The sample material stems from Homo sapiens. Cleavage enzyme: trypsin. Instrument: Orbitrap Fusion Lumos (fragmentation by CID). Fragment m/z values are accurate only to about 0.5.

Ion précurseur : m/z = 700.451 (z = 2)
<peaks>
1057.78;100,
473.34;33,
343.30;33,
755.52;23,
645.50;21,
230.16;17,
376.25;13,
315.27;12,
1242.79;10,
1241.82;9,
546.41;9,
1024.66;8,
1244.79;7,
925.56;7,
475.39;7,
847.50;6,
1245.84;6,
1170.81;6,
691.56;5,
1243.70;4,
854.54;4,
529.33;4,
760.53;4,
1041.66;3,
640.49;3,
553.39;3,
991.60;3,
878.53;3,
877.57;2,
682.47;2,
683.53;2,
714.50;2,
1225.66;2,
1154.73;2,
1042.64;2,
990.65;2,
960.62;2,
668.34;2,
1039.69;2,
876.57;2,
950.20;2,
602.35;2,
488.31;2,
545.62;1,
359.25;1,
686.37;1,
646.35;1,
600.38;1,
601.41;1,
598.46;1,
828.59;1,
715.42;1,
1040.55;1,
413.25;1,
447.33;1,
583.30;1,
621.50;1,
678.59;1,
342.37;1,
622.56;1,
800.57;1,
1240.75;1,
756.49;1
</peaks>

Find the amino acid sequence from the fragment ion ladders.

Given a precursor m/z of 700.451 and a charge of 2+, the neutral mass equals 1398.887 Da.

Beginning at water plus a proton (19.018), read the y ions from the C-terminus:
y1 376.25: +357.23 = K(+229.16)
y2 475.39: +99.14 = V
y3 546.41: +71.02 = A
y4 645.50: +99.09 = V
y5 760.53: +115.03 = D
y6 847.50: +86.97 = S
y8 1057.78: +210.28 = a gap, perhaps L/I + P
Delta mass, final y ion to intact peptide (MH+): 342.11 = L/I with the terminal +229.16

b ions, from the N-terminus, starting at a proton (1.007):
b1 343.30: +342.29 = L/I with the terminal +229.16
b3 553.39: +210.09 = a gap, perhaps L/I + P
b4 640.49: +87.10 = S
b5 755.52: +115.03 = D
b6 854.54: +99.02 = V
b7 925.56: +71.02 = A
b8 1024.66: +99.10 = V
The last b ion falls 357.22 short of MH+ minus water, which corresponds to K(+229.16)

Reading, N- to C-terminus: [TMT6plex]-L(210.09 Da)SDVAVK[TMT6plex] (unresolved stretches are given as masses). Mass does not tell L from I, so L stands for either.

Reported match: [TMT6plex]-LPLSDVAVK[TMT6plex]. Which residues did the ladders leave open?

- PL: calculated 210.137, observed 210.09
Calculated mass 1398.885 Da; observed 1398.887 Da.

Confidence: 99%
Fragment ions: {"315.27": "a1", "343.30": "b1", "376.25": "y1", "475.39": "y2", "546.41": "y3", "553.39": "b3", "640.49": "b4", "645.50": "y4", "646.35": "y4 isotope", "691.56": "p-H2O++", "755.52": "b5", "756.49": "b5 isotope", "760.53": "y5", "847.50": "y6", "854.54": "b6", "925.56": "b7", "1024.66": "b8", "1057.78": "y8"}